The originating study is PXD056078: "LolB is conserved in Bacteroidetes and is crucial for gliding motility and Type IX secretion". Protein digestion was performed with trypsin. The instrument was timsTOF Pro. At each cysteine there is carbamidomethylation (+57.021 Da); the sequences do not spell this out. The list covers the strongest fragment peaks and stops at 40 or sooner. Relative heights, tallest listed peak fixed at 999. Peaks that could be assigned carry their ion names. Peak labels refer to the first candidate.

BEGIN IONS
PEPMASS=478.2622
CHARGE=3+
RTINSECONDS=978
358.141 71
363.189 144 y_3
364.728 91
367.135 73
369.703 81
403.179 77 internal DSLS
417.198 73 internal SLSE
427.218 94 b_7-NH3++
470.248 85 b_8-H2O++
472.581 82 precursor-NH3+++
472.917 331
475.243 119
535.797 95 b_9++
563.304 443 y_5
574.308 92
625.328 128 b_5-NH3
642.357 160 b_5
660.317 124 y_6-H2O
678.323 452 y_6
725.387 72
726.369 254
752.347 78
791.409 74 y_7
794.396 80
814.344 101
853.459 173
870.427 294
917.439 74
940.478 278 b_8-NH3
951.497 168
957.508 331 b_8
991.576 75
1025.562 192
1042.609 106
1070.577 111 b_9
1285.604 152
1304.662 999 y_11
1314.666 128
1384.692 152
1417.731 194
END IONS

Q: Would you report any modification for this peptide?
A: No.

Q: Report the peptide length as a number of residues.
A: 12 amino acid residues.

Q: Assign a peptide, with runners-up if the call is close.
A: KVREEIDSLSEK
Probability: 99%

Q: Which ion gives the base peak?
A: Identity of m/z 1304.662: y_11 - the last 11 residues (VREEIDSLSEK), charge 1+.